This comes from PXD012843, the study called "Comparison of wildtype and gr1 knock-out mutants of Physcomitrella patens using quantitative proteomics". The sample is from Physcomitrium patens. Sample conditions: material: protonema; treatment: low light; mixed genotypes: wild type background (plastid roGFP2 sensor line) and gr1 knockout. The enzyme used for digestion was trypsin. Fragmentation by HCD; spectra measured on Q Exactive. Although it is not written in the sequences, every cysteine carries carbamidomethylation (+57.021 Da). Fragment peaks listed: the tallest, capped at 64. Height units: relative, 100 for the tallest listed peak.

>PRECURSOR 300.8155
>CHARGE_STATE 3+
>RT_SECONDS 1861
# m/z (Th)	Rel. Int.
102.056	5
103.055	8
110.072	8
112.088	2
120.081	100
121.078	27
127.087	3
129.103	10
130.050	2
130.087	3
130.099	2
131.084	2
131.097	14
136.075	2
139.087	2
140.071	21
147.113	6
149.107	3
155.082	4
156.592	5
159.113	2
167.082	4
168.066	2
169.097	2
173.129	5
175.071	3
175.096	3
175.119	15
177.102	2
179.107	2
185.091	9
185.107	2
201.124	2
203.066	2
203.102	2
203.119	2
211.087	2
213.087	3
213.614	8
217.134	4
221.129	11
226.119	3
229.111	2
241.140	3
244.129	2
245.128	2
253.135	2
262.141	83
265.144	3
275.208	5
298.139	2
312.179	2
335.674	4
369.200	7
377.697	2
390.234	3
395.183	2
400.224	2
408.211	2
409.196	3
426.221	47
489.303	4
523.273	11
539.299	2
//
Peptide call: ETFPGGHR (almost certain, 99%)
Formula: C39H57N13O12 | Theoretical neutral mass: 899.4250 Da | Intensity explained: 63% | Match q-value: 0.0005 | Order taken from the database: E1-T2
Peak assignments: y1 at 175.119 | y2 at 312.179 | y2 2+ at 156.592 | y3 at 369.200 | y3 2+ at 185.107 | y4 at 426.221 | y4 2+ at 213.614 | y5 at 523.273 | y5 2+ at 262.141 | y5 3+ at 175.096 | y6 2+ at 335.674 | y4-H2O at 408.211 | y4-NH3 at 409.196 | b2-H2O at 213.087 | a1 at 102.056 | a2 at 203.102 | internal PG-CO at 127.087 | internal PG at 155.082 | internal FP-CO at 217.134 | internal FP at 245.128 | immonium H at 110.072 | immonium R-NH3 at 112.088 | immonium F at 120.081